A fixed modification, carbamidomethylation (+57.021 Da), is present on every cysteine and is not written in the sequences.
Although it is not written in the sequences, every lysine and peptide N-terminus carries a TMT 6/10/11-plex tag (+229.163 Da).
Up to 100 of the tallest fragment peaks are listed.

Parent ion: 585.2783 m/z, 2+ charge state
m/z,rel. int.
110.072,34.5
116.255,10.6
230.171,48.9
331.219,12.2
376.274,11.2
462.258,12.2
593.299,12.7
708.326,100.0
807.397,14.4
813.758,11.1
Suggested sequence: TMMDVNVM (firm, 99%)
Chemical formula: C45[13C]4H85N10[15N]O15S3; Share of listed intensity explained: 75%; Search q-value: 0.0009; Protein: Dehydrogenase/reductase SDR family member 11 (dhrs11b.2, F1QDB3); Protein positions: 111-118; Organism: Danio rerio; Precursor neutral mass: 1168.542 Da; Peptide ends: one end was not made by the enzyme
Marked peaks: 331.219 b1 | 462.258 b2 | 593.299 b3 | 708.326 b4 | 807.397 b5 | 230.171 cleaved tag

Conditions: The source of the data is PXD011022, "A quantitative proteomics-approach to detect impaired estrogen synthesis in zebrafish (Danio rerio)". Species sampled: Danio rerio. Experimental condition: material: liver; time: 21 days exposure. The proteins underwent trypsin digestion. Measured on Q Exactive.